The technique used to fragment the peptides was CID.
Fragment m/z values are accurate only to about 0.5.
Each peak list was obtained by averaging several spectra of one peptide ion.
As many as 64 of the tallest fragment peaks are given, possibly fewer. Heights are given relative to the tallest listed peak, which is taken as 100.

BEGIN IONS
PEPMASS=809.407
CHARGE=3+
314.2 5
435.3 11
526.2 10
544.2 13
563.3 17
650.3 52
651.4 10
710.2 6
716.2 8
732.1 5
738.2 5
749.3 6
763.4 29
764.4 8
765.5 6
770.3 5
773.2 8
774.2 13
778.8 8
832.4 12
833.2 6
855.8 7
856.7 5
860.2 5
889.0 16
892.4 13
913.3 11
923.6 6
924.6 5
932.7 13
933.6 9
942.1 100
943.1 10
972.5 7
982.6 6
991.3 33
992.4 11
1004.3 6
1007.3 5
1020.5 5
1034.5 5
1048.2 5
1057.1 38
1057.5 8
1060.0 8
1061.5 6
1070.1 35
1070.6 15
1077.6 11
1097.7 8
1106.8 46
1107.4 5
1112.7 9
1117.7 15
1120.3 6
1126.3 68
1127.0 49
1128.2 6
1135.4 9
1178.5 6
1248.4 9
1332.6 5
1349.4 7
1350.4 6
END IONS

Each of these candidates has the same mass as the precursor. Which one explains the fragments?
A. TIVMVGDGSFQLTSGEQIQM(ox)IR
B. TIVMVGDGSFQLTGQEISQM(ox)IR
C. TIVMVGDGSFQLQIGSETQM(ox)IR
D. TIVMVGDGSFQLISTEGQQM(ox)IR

TIVMVGDGSFQLTGQEISQM(ox)IR (B). b and y ion matches: 21 for A, 24 for B, 19 for C and 18 for D.

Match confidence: very strong, 99%
Peak identities:
- y3, 435.3
- y4, 563.3
- y5, 650.3
- y6, 763.4
- y7, 892.4
- y8, 1020.5
- y9, 1077.6
- y10, 1178.5
- y16^2+, 913.3
- y17^2+, 942.1
- y18^2+, 991.3
- y19^2+, 1057.1
- y20^2+, 1106.8
- b3, 314.2
- b5, 544.2
- b11, 1135.4
- b17^2+, 889.0
- b18^2+, 932.7
- b20^2+, 1070.1
- b21^2+, 1126.3
- y18-18^2+, 982.6
- y20-18^2+, 1097.7
- b5-18, 526.2
- b13-17, 1332.6
- b18-18^2+, 923.6
- b21-18^2+, 1117.7
- b16^2+ or a9, 832.4
- y5 iso1, 651.4
- y6 iso1, 764.4